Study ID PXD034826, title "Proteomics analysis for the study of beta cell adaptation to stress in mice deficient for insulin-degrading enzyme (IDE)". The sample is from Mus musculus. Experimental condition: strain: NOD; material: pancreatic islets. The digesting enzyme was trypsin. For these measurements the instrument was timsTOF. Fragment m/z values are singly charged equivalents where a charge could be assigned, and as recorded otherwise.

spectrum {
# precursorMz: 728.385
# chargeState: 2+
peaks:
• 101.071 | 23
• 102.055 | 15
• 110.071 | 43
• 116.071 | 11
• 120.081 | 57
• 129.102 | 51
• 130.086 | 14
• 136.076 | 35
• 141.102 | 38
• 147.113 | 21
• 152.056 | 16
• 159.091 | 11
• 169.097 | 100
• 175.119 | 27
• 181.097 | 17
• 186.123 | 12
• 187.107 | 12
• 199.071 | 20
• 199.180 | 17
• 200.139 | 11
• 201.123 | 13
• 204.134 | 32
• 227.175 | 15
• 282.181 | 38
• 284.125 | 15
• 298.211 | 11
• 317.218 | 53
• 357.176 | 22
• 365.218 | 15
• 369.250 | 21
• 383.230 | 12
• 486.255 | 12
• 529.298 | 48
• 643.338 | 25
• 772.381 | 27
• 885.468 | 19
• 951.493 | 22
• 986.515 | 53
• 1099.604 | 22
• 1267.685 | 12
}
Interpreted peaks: {"102.06": "E immonium", "186.12": "y1-H2O", "187.11": "y1-NH3", "204.13": "y1", "282.18": "PAI internal", "317.22": "y2", "357.18": "b4", "383.23": "TPAI internal", "529.30": "y4", "643.34": "y5", "772.38": "y6", "885.47": "y7", "986.52": "y8", "1099.60": "y9", "1267.69": "y11"}
Call: STPAITLENPDIK(cam) [0.60]; alternatively STPAITLENPD(cam)IK [0.05]; alternatively anything else [0.35]